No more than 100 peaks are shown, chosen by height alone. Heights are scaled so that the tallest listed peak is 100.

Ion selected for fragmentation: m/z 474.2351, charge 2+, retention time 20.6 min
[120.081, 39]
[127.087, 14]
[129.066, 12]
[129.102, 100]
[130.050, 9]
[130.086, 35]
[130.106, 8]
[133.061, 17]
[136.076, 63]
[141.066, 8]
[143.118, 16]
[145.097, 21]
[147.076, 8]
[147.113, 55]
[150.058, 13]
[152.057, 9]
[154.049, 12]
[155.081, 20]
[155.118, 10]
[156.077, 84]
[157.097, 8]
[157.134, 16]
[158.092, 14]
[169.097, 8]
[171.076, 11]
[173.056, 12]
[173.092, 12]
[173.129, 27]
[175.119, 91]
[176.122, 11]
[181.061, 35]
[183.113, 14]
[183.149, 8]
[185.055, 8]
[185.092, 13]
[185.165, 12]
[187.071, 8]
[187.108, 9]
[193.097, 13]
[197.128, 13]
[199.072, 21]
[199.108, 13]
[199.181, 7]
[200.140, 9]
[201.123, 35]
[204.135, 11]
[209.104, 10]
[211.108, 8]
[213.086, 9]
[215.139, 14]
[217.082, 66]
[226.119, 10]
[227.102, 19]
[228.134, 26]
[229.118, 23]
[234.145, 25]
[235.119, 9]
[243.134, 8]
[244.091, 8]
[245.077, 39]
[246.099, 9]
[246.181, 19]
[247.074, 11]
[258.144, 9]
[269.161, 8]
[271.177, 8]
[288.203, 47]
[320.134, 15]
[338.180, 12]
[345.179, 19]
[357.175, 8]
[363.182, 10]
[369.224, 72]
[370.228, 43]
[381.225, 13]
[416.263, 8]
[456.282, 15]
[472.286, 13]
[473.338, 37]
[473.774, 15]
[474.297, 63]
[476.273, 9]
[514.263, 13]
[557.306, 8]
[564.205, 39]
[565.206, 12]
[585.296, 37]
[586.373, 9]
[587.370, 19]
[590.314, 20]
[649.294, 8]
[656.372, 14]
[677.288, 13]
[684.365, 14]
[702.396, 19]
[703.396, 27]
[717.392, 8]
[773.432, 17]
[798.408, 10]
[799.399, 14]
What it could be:
1. DELNIESK: 90%
PTMs: none
Formula: C39H66N10O17
Mass error: -5.4 ppm
Explained intensity: 22%
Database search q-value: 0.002
Protein match: Mitochondrial inner membrane m-AAA protease component paraplegin (Spg7, Q3ULF4)
Protein positions: 231-238
Taxon: Mus musculus
Observed mass: 946.456 Da
Ions assigned:
- 147.113: y1
- 234.145: y2
- 363.182: y3
- 476.273: y4
- 590.314: y5
- 703.396: y6
- 245.077: b2
- 585.296: b5
- 129.102: y1-H2O
- 130.086: y1-NH3
- 345.179: y3-H2O
- 217.082: a2
- 130.106: y1-H2O M+1

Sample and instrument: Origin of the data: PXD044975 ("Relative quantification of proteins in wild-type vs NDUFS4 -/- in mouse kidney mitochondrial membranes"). Biological source: Mus musculus. Sample details: material: kidney mitochondrial membranes; genotype: Ndufs4 knockout (-/-); health: Leigh syndrome model; time: age 4-5 weeks. Enzyme used for proteolysis: trypsin. Spectra were recorded on Q Exactive HF using HCD fragmentation.